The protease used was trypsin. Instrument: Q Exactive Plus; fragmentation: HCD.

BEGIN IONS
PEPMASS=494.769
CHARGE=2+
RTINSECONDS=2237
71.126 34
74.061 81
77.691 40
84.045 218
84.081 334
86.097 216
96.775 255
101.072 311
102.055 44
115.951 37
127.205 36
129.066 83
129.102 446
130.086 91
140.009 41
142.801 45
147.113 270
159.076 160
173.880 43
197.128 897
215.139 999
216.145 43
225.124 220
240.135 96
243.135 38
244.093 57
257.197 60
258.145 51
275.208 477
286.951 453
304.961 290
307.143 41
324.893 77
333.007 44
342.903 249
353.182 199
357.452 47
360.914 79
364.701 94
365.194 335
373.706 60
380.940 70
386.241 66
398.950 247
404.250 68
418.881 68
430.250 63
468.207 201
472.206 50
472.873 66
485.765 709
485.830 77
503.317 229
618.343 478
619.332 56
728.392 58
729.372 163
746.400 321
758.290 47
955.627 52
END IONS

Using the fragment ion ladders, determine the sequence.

The precursor at m/z 494.769, charge 2+, has a neutral mass of 987.523 Da.

y series (read from the C-terminus; start 19.018, water plus a proton):
y1 147.113: +128.095 = K
y2 275.208: +128.095 = K
y3 404.250: +129.042 = E
y4 503.317: +99.067 = V
y5 618.343: +115.026 = D
y6 746.400: +128.057 = Q
Between the last y ion and the whole peptide (MH+): 242.13 = perhaps E + L/I, or K + N (order unknown)

From these steps alone: <gap 242.13>QDVEKK.

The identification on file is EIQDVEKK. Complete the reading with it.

- EI: calculated 242.127, observed 242.13
Whole peptide: calculated 987.524 Da, measured 987.523.

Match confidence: near certain, 99%
Assigned peaks: y1 = 147.113; y2 = 275.208; y3 = 404.250; y4 = 503.317; y5 = 618.343; y6 = 746.400; y6²⁺ = 373.706; y7²⁺ = 430.250; b2 = 243.135; y1-H2O = 129.102; y1-NH3 = 130.086; y2-H2O = 257.197; y3-H2O = 386.241; y6-H2O = 728.392; y6-NH3 = 729.372; y6-H2O²⁺ = 364.701; y6-NH3²⁺ = 365.194; b2-H2O = 225.124; b3-H2O = 353.182; b4-H2O = 468.207; a1 = 102.055; a2 = 215.139; prec-H2O²⁺ = 485.765; EK-H2O internal = 240.135; QD internal = 244.093; EK internal = 258.145; QDVE internal = 472.206; imm(E-H2O) = 84.045; imm(K-NH3) = 84.081; imm(L/I) = 86.097; imm(Q) = 101.072; a2 M+1 = 216.145